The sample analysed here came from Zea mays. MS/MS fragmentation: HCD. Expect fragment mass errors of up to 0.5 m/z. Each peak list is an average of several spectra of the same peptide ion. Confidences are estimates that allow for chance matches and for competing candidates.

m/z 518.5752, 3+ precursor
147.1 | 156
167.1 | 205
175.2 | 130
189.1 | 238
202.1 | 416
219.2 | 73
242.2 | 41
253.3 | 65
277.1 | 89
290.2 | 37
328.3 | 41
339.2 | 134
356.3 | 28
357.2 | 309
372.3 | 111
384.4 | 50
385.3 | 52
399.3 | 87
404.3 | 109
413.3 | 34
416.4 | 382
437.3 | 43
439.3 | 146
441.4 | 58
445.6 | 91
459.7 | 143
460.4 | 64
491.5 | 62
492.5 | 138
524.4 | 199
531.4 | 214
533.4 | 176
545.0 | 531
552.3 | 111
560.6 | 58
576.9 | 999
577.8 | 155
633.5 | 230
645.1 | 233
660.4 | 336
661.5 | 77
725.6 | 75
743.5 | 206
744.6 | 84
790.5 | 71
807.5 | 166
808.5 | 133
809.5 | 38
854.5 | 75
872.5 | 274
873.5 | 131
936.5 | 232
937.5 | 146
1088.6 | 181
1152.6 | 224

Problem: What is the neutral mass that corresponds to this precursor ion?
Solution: 1552.704 Da, from (m/z − 1.00728) × 3.

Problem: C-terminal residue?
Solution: K (lysine).

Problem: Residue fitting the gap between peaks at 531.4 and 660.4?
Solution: The observed gap, 129.0, agrees with the residue mass of glutamate (E), 129.0.

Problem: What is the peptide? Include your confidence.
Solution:
1) SNSLSEEM[+15.9949]EDLRK - 99%

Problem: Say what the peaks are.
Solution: 147.1 -> y1+; 416.4 -> y3+; 531.4 -> y4+; 660.4 -> y5+; 807.5 -> y6+; 404.3 -> y6++; 936.5 -> y7+; 533.4 -> y8++; 1152.6 -> y9+; 576.9 -> y9++; 633.5 -> y10++; 202.1 -> b2+; 399.3 -> y3-NH3+; 790.5 -> y6-NH3+; 524.4 -> y8-H2O++; 384.4 -> b4-H2O+; 661.5 -> y5+ 13C; 937.5 -> y7+ 13C

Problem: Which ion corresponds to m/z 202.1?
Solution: m/z 202.1 = b2+; the first 2 residues (SN), charge 1+.

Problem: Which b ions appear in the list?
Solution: b2.

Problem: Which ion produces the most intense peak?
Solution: The identity of the m/z 576.9 peak is y9++: the last 9 residues (SEEMEDLRK), charge 2+.

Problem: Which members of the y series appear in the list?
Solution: y1, y3, y4, y5, y6, y7, y8, y9 and y10.